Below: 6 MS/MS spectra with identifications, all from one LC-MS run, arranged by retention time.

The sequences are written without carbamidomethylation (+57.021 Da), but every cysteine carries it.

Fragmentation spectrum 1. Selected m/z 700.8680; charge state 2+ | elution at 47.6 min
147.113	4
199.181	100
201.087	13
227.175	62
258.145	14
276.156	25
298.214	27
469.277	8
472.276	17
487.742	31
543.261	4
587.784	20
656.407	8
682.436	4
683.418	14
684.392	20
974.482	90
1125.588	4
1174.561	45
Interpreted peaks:
  147.113 y1
  276.156 y2
  974.482 y9
  487.742 y9^2
  1174.561 y11
  587.784 y11^2
  227.175 b2
  298.214 b3
  1125.588 b11
  258.145 y2-18
  543.261 y10-18^2
  199.181 a2
  201.087 internal-AE
First choice: LIAEPTDKAADEK
Estimated confidence: probable, 90%
Bond coverage: 5 of 12

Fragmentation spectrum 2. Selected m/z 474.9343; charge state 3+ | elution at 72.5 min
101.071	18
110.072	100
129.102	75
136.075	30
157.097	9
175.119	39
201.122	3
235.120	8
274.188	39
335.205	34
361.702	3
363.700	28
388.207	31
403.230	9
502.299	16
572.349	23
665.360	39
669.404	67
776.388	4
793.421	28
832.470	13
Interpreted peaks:
  175.119 y1
  572.349 y5
  669.404 y6
  335.205 y6^2
  832.470 y7
  235.120 b2
  502.299 internal-KIYP
  101.071 Q immonium
  110.072 H immonium
  136.075 Y immonium
First choice: HPDKIYPGQVLR
Estimated confidence: probable, 90%
Bond coverage: 5 of 11

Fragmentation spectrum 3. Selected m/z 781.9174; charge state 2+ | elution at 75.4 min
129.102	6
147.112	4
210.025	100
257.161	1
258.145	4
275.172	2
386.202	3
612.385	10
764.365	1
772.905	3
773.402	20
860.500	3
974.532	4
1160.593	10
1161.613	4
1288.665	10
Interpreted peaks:
  147.112 y1
  275.172 y2
  612.385 b6
  860.500 b8
  974.532 b9
  1160.593 b11
  1288.665 b12
  129.102 y1-18
  257.161 y2-18
  258.145 y2-17
  386.202 y3-17
  772.905 parent-18^2
  773.402 parent-17^2
First choice: RTVGVVTFNGEQQK
Estimated confidence: probable, 90%
Bond coverage: 6 of 13

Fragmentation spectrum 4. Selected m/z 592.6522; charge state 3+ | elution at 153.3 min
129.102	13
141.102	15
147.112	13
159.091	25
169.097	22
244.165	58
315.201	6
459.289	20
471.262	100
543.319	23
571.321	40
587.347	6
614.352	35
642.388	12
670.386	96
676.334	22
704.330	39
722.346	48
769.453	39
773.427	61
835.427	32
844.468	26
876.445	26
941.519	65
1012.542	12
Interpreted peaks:
  147.112 y1
  459.289 y4
  587.347 y5
  773.427 y6
  844.468 y7
  941.519 y8
  471.262 y8^2
  722.346 b7
  835.427 b8
  129.102 y1-18
  704.330 b7-18
  141.102 internal-PA-28
  169.097 internal-PA
  159.091 W immonium
First choice: TPHDVTALPAWQALQK
Estimated confidence: probable, 90%
Bond coverage: 7 of 15

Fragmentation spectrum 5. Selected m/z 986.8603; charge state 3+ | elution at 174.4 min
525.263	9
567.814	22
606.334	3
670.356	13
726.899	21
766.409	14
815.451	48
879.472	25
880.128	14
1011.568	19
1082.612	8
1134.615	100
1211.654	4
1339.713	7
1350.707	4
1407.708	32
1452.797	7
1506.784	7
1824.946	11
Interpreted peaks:
  766.409 y7
  1134.615 y11
  567.814 y11^2
  1350.707 y13
  1407.708 y14
  1506.784 y15
  815.451 b7
  1011.568 b9
  1082.612 b10
  1211.654 b11
  606.334 b11^2
  1339.713 b12
  670.356 b12^2
  1452.797 b13
  726.899 b13^2
  1824.946 b17
  525.263 internal-PVAEQ
First choice: RLFVNGQPVAEQLVGSEPGTLGSAQLYK
Estimated confidence: probable, 90%
Bond coverage: 10 of 27

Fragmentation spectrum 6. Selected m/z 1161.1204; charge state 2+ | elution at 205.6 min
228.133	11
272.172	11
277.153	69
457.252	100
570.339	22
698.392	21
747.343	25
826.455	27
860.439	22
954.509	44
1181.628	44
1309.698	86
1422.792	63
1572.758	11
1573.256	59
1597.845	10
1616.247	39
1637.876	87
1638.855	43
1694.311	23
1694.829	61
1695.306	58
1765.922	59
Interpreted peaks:
  272.172 y2
  457.252 y4
  570.339 y5
  698.392 y6
  826.455 y7
  954.509 y8
  1181.628 y10
  1309.698 y11
  1422.792 y12
  1637.876 y14
  1765.922 y15
  228.133 b2
First choice: NLNTLQSQIQNLQQQINARP
Estimated confidence: confident, 99%
Bond coverage: 12 of 19

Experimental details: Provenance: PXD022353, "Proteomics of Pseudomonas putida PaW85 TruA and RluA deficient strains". Sample origin: Pseudomonas putida KT2440. The sample: strain: PaW85 (KT2440 isogenic); material: whole cells; genotype: wild type; medium: M9 glucose + casamino acids; time: mid-log phase. The digesting enzyme was trypsin. Instrument | LTQ Orbitrap XL.